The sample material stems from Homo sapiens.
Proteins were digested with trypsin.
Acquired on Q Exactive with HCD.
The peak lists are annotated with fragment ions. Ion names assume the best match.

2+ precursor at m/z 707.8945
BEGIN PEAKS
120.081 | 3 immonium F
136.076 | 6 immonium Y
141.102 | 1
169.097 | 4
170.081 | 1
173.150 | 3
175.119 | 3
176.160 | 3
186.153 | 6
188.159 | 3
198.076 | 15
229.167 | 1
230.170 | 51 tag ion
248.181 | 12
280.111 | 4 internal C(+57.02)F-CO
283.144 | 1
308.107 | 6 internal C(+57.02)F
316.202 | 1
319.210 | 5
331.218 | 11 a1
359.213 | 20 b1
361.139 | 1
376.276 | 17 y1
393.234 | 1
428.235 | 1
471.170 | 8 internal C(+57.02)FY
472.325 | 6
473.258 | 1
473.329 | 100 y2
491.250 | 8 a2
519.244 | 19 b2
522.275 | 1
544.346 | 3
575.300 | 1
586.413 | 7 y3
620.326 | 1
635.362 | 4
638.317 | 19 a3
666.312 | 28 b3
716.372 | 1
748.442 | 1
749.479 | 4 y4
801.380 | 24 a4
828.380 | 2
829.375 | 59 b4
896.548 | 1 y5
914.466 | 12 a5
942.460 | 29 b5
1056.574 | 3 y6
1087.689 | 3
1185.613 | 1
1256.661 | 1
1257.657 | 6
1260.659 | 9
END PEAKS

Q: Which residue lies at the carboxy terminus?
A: K, lysine.

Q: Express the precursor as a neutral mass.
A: 1413.774 Da. Working: subtract the proton mass 1.00728 from the m/z, then multiply by 2.

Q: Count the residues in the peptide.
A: The peptide has 7 residues.

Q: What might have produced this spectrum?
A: (+229.16)-EC(+57.02)FYIPK(+229.16) - high, 99%